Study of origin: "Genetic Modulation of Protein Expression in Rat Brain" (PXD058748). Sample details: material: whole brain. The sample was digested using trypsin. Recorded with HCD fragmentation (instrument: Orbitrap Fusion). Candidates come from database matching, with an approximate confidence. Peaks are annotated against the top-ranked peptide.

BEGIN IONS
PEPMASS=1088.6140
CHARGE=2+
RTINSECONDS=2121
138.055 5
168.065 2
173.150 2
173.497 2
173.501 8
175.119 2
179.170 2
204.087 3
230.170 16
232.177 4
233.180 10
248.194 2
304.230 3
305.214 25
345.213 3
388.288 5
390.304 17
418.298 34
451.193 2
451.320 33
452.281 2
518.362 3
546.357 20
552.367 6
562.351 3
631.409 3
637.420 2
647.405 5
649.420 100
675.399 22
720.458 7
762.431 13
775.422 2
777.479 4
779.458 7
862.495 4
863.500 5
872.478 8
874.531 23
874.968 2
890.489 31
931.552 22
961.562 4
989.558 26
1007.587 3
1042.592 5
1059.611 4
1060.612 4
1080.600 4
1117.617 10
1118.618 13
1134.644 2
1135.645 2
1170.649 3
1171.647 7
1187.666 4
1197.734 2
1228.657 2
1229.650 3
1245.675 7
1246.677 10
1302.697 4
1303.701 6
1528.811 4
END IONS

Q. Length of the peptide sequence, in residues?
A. Peptide length = 15 residues.

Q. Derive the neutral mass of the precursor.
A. Mass (neutral) 2175.213 Da, computed as (m/z − 1.00728) × 2.

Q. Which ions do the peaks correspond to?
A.
* 451.320 = y1
* 552.367 = y2
* 649.420 = y3
* 720.458 = y4
* 777.479 = y5
* 874.531 = y6
* 931.552 = y7
* 1059.611 = y8
* 1187.666 = y9
* 418.298 = b1
* 546.357 = b2
* 675.399 = b3
* 762.431 = b4
* 890.489 = b5
* 989.558 = b6
* 1117.617 = b7
* 1245.675 = b8
* 1302.697 = b9
* 631.409 = y3-H2O
* 1042.592 = y8-NH3
* 1170.649 = y9-NH3
* 872.478 = b5-H2O
* 1228.657 = b8-NH3
* 390.304 = a1
* 518.362 = a2
* 647.405 = a3
* 862.495 = a5
* 961.562 = a6
* 305.214 = tag ion
* 1060.612 = y8 M+1
* 1118.618 = b7 M+1
* 1246.677 = b8 M+1
* 1303.701 = b9 M+1

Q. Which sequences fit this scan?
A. (tmtpro)-LQESQVQQGPGAPTK(tmtpro) - near certain, 99%